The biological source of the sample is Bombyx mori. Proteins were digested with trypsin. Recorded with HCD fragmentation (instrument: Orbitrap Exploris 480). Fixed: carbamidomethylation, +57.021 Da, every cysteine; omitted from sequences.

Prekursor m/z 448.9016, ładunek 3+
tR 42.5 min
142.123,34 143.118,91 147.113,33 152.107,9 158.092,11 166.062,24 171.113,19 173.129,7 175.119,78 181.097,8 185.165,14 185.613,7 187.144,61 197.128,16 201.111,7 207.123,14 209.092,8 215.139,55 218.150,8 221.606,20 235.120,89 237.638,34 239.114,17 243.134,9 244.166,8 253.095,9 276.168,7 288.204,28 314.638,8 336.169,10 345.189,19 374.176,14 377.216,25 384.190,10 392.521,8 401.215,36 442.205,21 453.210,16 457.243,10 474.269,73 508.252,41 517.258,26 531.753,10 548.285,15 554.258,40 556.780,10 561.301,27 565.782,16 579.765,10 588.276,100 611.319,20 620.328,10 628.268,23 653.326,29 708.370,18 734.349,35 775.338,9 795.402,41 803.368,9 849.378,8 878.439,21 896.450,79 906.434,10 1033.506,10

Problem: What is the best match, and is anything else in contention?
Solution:
1. ITPHTSFSPTTR (0.99)

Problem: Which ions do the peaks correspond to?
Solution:
  158.092 y1-NH3
  175.119 y1
  187.144 a2
  197.128 b2-H2O
  207.123 internal-PH-CO
  215.139 b2
  235.120 internal-PH
  237.638 y4^2+
  239.114 internal-HT
  276.168 y2
  336.169 internal-TPH
  377.216 y3
  457.243 y4-NH3
  474.269 y4
  508.252 y9-H2O^2+
  517.258 y9^2+
  556.780 y10-H2O^2+
  561.301 y5
  565.782 y10^2+
  708.370 y6
  795.402 y7
  878.439 y8-H2O
  896.450 y8
  1033.506 y9

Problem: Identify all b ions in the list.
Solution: b2.

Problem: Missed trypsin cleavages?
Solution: No.

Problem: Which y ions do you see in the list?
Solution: y1, y2, y3, y4, y5, y6, y7, y8, y9 and y10.